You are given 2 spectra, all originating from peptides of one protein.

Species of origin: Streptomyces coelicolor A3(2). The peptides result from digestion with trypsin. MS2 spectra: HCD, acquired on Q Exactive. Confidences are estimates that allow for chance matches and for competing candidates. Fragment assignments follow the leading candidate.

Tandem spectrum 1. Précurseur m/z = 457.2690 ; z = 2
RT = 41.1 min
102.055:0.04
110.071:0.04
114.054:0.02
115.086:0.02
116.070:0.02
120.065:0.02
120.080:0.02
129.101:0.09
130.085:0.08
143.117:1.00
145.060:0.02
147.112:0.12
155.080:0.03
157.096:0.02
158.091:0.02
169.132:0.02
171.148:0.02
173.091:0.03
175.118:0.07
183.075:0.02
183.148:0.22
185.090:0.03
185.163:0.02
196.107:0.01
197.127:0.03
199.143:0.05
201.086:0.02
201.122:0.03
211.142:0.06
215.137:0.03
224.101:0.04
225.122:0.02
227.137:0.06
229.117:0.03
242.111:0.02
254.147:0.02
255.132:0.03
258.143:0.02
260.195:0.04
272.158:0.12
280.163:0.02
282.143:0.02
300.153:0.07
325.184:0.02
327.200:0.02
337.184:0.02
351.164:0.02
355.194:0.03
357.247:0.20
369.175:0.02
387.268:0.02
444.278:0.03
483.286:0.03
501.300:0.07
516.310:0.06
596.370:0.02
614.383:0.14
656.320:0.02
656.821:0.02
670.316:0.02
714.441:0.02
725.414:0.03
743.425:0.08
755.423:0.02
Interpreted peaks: [(102.055, "immonium E"), (129.101, "y1-H2O"), (130.085, "y1-NH3"), (143.117, "a1"), (145.060, "int. GS"), (147.112, "y1"), (157.096, "int. SP-CO"), (183.148, "int. PI-CO"), (185.090, "int. SP"), (211.142, "int. PI"), (224.101, "int. GSP-H2O"), (242.111, "int. GSP"), (258.143, "int. LGS"), (260.195, "y2"), (272.158, "a2"), (282.143, "b2-H2O"), (300.153, "b2"), (355.194, "int. LGSP"), (357.247, "y3"), (444.278, "y4"), (483.286, "y5-H2O"), (501.300, "y5"), (596.370, "y6-H2O"), (614.383, "y6"), (725.414, "y7-H2O"), (743.425, "y7")]
Proposed sequence: (cam)-IELGSPIK
Confidence: highly likely

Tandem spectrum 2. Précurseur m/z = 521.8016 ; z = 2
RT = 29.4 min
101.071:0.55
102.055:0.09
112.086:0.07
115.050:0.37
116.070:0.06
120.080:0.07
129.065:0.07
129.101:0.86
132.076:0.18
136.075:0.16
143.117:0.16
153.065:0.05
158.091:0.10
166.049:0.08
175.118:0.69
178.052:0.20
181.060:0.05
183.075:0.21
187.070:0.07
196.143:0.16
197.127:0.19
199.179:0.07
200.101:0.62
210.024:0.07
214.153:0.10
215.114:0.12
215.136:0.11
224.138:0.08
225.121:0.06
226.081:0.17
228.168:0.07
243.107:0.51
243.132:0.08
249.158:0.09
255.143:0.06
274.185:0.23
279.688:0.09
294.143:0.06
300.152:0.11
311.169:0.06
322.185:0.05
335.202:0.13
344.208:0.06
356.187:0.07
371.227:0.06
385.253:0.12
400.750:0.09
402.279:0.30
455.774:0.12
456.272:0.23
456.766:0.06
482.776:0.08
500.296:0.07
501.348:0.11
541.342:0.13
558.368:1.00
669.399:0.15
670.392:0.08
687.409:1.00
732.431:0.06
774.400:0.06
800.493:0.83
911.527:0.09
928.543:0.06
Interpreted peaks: [(101.071, "immonium Q"), (102.055, "immonium E"), (112.086, "immonium R-NH3"), (115.050, "b1"), (158.091, "y1-NH3"), (175.118, "y1"), (187.070, "int. EG"), (215.114, "a2"), (215.136, "int. LE-CO"), (225.121, "int. LE-H2O"), (226.081, "b2-NH3"), (228.168, "int. VK"), (243.107, "b2"), (243.132, "int. LE"), (274.185, "y2"), (279.688, "y5 2+"), (300.152, "int. LEG"), (335.202, "y6-H2O 2+"), (344.208, "y6 2+"), (356.187, "b3"), (385.253, "y3-NH3"), (400.750, "y7 2+"), (402.279, "y3"), (455.774, "y8-H2O 2+"), (501.348, "y4"), (541.342, "y5-NH3"), (558.368, "y5"), (669.399, "y6-H2O"), (687.409, "y6"), (800.493, "y7"), (911.527, "y8-NH3"), (928.543, "y8")]
Proposed sequence: (carb)-AQLEGVKVR
Confidence: highly likely

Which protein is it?
Large ribosomal subunit protein bL9 (rplI, Q9X8U5).

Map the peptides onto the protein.
AQLEGVKVR (70-78), IELGSPIK (115-122).

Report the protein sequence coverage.
Residue count: 17 covered of 148 total (11%).